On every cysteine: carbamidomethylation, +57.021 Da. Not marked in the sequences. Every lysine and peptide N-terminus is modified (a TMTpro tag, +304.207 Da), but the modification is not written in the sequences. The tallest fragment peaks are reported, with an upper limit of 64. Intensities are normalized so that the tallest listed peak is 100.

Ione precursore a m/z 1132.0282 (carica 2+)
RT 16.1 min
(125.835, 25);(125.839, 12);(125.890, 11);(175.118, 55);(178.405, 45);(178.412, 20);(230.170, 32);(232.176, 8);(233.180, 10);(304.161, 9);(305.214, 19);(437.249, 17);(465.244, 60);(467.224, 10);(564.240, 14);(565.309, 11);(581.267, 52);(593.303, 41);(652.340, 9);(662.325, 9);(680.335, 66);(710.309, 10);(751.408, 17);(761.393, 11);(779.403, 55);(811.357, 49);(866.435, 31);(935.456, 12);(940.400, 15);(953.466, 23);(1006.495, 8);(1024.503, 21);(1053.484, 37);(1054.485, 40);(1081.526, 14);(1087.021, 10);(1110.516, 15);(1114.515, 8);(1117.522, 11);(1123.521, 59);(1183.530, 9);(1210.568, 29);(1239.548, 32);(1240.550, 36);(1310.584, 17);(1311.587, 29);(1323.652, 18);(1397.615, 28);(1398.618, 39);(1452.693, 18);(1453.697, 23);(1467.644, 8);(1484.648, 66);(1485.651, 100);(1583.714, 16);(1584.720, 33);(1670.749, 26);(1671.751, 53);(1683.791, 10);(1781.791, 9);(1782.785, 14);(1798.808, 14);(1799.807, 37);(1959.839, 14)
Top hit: CQSVSSAGELETENYER (99%)
Precursor error: +1.0 ppm
Backbone bonds with an ion: 16 of 16
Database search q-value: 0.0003
Neutral mass: 2262.042 Da
Fragment assignments: 1485.65 [y13 M+1]; 680.34 [b3]; 1484.65 [y13]; 465.24 [b1]; 1123.52 [prec-NH3²⁺]; 175.12 [y1]; 779.40 [b4]; 581.27 [y4]; 811.36 [y6]; 593.30 [b2]; 1054.49 [y8 M+1]; 1398.62 [y12 M+1]; 1053.48 [y8]; 1240.55 [y10 M+1]; 1239.55 [y10]; 866.44 [b5]; 1210.57 [b9]; 1397.62 [y12]; 1670.75 [y15]; 953.47 [b6]; 1453.70 [b11 M+1]; 1024.50 [b7]; 305.21 [intact tag]; 1452.69 [b11]; 1323.65 [b10]; 751.41 [a4]; 437.25 [a1]; 1310.58 [y11]; 1583.71 [y14]; 940.40 [y7]; 1782.79 [y16-NH3 M+1]; 1798.81 [y16]; 1081.53 [b8]; 564.24 [y4-NH3]; 935.46 [b6-H2O]; 761.39 [b4-H2O]; 565.31 [a2]; 710.31 [y5]; 467.22 [y3]; 1781.79 [y16-NH3]; 662.33 [b3-H2O]; 304.16 [y2]; 652.34 [a3]; 1006.50 [b7-H2O]

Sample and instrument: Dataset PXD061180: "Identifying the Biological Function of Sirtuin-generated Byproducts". Sample: Homo sapiens. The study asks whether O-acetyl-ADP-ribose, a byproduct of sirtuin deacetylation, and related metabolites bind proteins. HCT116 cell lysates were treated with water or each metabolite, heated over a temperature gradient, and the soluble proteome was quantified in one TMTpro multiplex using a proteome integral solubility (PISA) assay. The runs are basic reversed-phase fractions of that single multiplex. Experimental condition: strain: HCT116; material: cell lysate; extract: soluble fraction after 48-58 °C heat gradient; multiplexed treatments: water control, O-acetyl-ADP-ribose, ADP-ribose, nicotinamide, NAD, AMP (1 mM each). The digesting enzyme was trypsin. Instrument and fragmentation method: Orbitrap Fusion Lumos, HCD.